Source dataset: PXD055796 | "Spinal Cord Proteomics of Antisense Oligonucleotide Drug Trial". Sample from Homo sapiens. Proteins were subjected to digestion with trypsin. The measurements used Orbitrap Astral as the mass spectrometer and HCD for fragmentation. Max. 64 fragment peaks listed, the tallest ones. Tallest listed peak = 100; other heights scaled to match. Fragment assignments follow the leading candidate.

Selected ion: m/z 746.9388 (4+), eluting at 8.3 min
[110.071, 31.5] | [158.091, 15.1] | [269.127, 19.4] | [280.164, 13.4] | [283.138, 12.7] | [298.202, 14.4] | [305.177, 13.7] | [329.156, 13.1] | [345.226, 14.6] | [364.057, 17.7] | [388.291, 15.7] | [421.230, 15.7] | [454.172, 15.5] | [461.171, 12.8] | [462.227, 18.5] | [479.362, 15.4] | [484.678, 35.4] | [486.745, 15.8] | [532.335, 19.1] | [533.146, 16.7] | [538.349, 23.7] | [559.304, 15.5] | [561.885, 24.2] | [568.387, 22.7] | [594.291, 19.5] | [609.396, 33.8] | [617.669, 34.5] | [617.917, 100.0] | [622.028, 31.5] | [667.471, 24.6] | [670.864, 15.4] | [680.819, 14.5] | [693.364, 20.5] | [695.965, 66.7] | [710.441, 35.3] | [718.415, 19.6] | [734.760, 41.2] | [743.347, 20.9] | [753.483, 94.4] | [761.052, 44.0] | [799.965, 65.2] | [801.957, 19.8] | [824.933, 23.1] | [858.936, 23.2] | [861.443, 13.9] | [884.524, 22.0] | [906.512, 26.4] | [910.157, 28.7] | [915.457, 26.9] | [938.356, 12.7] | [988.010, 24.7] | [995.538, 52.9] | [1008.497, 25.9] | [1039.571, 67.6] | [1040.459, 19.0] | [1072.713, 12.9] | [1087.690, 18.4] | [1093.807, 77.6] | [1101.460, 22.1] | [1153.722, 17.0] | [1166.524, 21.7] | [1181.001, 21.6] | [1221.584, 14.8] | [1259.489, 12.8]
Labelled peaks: {"y2 +SK[+304.2071]": 538.349, "y3 +A": 609.396, "y4 +T": 710.441, "b5 2+": 568.387, "b6 2+ +V": 617.917, "b8 2+ +VG": 695.965}
Candidates:
1) [+304.2071]-SVK[+304.2071]VIVVGNPANTNC[+57.0215]LTASK[+304.2071]	strong
Chemical formula: C112[13C]21H229N29[15N]6O38S
Calculated monoisotopic mass: 2983.7310 Da
Backbone bonds with an ion: 6 of 19
Protein: Malate dehydrogenase, cytoplasmic (MDH1, P40925)
Organism: Homo sapiens
Neutral mass: 2983.726 Da
Residues the ladder does not order: S1-I5, V7-G8, N9-L16, S19-K20